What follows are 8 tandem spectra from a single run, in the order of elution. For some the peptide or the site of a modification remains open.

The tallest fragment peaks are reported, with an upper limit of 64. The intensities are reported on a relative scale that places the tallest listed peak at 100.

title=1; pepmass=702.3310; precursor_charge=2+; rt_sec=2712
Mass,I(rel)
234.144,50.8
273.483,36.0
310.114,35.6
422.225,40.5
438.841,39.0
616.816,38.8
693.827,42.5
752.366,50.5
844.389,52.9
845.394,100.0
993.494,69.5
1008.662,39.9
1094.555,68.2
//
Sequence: DGHTLQSGWTSSK 90%
Assignments: y2 (234.144); b3 (310.114); y4 (422.225); precursor-NH3++ (693.827); y7 (752.366); y9 (993.494); y10 (1094.555)

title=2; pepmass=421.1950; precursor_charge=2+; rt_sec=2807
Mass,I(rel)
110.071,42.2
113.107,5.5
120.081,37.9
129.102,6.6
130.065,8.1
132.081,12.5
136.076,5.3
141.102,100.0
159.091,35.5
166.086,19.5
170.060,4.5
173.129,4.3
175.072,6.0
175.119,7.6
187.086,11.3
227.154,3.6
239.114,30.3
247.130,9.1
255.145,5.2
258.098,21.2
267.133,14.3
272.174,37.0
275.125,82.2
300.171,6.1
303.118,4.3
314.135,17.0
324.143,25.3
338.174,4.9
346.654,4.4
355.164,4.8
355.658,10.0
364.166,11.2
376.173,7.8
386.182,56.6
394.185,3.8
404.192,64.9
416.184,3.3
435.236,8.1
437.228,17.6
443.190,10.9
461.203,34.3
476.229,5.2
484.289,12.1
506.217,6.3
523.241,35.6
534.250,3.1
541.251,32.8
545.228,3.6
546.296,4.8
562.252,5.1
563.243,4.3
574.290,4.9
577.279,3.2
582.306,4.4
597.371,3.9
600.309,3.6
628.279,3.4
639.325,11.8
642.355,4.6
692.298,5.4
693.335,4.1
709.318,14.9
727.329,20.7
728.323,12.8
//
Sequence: DSGFYPR 90%
Assignments: immonium F (120.081); immonium Y (136.076); a2 (175.072); y1 (175.119); y2-NH3 (255.145); y2 (272.174); y3 (435.236); y4 (582.306); y5 (639.325)

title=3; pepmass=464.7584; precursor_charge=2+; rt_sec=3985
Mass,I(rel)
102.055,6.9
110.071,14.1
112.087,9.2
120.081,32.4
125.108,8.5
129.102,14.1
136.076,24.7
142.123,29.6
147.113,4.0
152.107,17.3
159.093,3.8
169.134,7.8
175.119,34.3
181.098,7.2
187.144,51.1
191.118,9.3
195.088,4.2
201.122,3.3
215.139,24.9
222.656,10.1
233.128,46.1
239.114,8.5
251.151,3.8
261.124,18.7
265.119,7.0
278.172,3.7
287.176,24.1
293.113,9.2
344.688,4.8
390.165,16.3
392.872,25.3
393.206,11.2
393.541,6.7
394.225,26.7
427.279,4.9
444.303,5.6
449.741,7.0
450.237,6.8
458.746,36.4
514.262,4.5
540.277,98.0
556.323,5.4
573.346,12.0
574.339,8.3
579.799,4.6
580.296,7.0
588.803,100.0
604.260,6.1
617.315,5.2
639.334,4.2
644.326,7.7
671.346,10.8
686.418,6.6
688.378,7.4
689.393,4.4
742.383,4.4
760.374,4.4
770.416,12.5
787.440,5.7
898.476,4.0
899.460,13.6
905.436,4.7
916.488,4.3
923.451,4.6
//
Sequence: TVPVDLER 75%
Assignments: immonium E (102.055); immonium R-NH3 (112.087); y1 (175.119); b2 (201.122); y4-H2O (514.262)
Probable second peptide in the scan: LTPYEVDELRR/3 at m/z 464.25, with b2 (215.139); y3 (444.303); y4 (573.346); y5 (688.378); y6 (787.440); y7 (916.488)

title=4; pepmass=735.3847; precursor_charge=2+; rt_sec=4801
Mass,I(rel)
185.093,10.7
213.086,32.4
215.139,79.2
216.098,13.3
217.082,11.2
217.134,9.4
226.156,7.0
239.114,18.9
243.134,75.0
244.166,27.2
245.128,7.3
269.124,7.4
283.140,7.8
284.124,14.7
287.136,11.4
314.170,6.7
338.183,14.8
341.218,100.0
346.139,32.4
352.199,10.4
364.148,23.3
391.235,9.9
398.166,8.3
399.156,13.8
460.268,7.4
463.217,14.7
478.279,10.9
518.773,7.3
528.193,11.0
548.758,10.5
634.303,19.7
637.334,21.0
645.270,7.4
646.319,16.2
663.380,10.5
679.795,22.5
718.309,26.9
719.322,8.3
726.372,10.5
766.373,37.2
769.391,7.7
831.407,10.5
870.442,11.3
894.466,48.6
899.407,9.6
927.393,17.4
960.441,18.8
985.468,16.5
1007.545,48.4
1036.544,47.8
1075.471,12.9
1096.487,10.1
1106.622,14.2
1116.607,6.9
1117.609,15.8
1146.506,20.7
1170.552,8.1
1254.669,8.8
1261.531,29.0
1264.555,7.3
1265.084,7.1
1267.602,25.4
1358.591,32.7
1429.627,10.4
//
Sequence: DTFVLKEGIEYR 99%
Assignments: b2 (217.082); y2 (338.183); b3-H2O (346.139); b3 (364.148); b4 (463.217); y5 (637.334); precursor-H2O++ (726.372); y6 (766.373); y7 (894.466); y8 (1007.545); y9 (1106.622)
Probable second peptide in the scan: LEAPDADELPRSDFDPGQDTYQHPPK/4 at m/z 735.34, with b2 (243.134); y2 (244.166); b3 (314.170); y3 (341.218); y4 (478.279); y7 (870.442); y8 (985.468); y10 (1170.552); y11 (1267.602)

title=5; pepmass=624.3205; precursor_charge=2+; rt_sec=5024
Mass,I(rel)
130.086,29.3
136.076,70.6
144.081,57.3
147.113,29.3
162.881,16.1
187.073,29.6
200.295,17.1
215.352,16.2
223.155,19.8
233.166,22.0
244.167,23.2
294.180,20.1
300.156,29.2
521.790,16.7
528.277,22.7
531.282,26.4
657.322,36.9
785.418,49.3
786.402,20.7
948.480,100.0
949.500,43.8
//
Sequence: DAIYKEFSFK 99%
Assignments: y1-NH3 (130.086); immonium Y (136.076); y1 (147.113); b2 (187.073); y2 (294.180); b3 (300.156); y4 (528.277); y8++ (531.282); y5 (657.322); y6 (785.418); y7 (948.480)

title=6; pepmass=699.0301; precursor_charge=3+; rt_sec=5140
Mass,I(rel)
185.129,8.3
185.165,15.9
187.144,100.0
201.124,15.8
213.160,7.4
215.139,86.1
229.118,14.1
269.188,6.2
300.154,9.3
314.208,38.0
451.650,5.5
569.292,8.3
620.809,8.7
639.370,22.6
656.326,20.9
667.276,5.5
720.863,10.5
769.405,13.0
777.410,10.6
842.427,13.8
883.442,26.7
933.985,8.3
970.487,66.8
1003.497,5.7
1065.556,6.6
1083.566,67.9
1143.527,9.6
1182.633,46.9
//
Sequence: DIALEITVTNSPSDPRNPR 90%
Assignments: a2 (201.124); b2 (229.118); b3 (300.154); y11++ (620.809); y5 (639.370); y13++ (720.863); y14++ (777.410); y17++ (933.985)

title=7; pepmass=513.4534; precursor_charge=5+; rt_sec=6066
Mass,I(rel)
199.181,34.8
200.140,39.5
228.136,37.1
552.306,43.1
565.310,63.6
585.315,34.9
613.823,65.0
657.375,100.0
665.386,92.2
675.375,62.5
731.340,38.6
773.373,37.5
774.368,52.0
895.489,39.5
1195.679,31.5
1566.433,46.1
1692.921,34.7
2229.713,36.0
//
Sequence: NLMALDKDSFSDPYAHVSFLHR 60%
Assignments: a2 (200.140); b2 (228.136); y9++ (565.310); y10++ (613.823); y7 (895.489)

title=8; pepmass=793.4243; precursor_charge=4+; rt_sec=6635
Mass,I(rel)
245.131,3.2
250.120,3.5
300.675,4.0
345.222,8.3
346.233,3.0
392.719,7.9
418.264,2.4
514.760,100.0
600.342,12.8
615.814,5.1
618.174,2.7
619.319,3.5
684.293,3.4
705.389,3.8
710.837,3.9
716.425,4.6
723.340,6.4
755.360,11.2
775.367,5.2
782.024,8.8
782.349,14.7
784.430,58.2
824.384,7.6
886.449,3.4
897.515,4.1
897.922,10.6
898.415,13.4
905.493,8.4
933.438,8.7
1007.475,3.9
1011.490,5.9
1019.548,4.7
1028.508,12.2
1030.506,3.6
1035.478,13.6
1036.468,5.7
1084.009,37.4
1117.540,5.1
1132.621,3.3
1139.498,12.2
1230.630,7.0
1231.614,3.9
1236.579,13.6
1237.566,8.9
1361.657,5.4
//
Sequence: VFKEVLGDMLLTKPTEASADQLPSPSQLR 60%
Assignments: y5++ (300.675); y7++ (392.719); y5 (600.342); b6 (716.425); y7 (784.430); y8 (897.515); b10 (1132.621)

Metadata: The sample was sourced from Mus musculus. The proteins were cleaved with trypsin. Instrument and fragmentation method: Orbitrap Exploris 480, HCD.